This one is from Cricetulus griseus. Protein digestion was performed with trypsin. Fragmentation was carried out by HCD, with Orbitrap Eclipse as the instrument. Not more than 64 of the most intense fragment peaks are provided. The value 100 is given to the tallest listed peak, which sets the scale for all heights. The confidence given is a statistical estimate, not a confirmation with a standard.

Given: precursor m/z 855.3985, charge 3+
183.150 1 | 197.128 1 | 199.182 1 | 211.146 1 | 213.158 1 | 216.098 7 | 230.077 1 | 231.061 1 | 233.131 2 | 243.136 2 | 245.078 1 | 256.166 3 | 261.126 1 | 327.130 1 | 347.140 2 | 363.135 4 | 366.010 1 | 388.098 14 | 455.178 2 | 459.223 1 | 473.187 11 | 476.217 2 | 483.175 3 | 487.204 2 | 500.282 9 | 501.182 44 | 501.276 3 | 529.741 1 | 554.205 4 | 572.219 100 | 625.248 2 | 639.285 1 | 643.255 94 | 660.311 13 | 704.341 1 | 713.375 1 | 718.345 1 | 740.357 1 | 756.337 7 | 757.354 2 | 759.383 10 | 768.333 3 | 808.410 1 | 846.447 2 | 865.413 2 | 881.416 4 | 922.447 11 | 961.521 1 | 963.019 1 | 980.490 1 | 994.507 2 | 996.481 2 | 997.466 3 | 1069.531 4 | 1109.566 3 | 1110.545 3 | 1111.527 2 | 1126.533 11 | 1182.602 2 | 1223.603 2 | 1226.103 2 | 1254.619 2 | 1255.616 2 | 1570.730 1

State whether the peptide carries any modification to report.
Yes, it carries oxidation on M3 and carbamidomethylation on C17.

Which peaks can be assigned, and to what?
ion	m/z
y4	500.282
y5 +C[Carbamidomethyl]	660.311
y6 +V	759.383
y7 +Y	922.447
y8 +F	1069.531
y9 +G	1126.533
b2 +SQ	216.098
b3 +M[Oxidation]	363.135
b4 +I	476.217
b5 +Y	639.285
b6 +E	768.333
b7 +I	881.416
b8 +I	994.507

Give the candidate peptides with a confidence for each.
SQM[Oxidation]IYEIIDNSQGFYVC[Carbamidomethyl]PVER
Match confidence: 99%
Alternative assignments: none close

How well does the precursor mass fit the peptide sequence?
Since the calculated m/z is 855.3980, the error works out to +0.5 ppm.

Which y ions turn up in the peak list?
y4, y5, y6, y7, y8 and y9.